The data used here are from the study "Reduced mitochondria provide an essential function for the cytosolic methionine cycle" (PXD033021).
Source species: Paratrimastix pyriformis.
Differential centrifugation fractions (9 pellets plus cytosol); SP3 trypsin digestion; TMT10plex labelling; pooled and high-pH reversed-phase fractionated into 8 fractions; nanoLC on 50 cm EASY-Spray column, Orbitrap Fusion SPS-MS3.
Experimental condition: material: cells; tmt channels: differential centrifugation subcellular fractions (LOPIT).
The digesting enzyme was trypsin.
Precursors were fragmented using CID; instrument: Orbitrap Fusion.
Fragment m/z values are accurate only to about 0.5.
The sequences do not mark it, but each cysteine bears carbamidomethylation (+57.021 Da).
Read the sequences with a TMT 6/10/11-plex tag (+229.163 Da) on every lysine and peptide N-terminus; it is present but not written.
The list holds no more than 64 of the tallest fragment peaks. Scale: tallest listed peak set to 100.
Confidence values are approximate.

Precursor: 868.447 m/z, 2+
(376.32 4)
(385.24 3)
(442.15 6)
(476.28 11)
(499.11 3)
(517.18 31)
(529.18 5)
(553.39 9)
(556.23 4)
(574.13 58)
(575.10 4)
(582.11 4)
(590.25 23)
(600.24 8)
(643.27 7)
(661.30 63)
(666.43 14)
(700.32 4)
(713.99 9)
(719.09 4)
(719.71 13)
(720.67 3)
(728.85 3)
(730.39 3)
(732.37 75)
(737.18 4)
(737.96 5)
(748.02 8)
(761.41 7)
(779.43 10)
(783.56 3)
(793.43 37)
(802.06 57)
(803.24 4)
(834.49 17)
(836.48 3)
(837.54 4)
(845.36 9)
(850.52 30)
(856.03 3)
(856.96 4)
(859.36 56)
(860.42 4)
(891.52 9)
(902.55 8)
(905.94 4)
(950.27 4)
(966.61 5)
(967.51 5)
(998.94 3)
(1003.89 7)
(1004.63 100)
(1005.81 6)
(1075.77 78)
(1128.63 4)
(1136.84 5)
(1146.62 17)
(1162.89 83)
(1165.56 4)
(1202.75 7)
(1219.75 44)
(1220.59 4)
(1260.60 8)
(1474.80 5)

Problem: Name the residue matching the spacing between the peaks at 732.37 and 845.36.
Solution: The spacing of 112.99 matches leucine or isoleucine (L/I), whose residue mass is 113.08.

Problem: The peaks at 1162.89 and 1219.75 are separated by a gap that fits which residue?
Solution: Peak-to-peak difference 56.86; matches glycine (G), residue mass 57.02.

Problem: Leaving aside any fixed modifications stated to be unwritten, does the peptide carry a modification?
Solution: No modification to report.

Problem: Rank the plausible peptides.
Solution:
1. FVNPFGLASGPGTEN [99%]

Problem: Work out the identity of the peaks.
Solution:
517.18: y5
574.13: y6
661.30: y7
732.37: y8
845.36: y9
902.55: y10
1146.62: y12
1260.60: y13
476.28: b2
590.25: b3
834.49: b5
891.52: b6
1004.63: b7
1075.77: b8
1162.89: b9
1219.75: b10
1474.80: b13
556.23: y6-H2O
643.27: y7-H2O
1128.63: y12-H2O
1202.75: b10-NH3
859.36: parent-H2O++
575.10: y6 M+1
1005.81: b7 M+1
1220.59: b10 M+1

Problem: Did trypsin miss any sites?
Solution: Missed sites: 0.

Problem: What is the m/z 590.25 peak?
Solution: Ion b3 is the peak at m/z 590.25: the first 3 residues (FVN), charge 1+.

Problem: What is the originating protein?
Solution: dihydropyrimidine dehydrogenase (NADP(+)) (PAPYR_2780, A0ABQ8UP25), residues 534 to 548.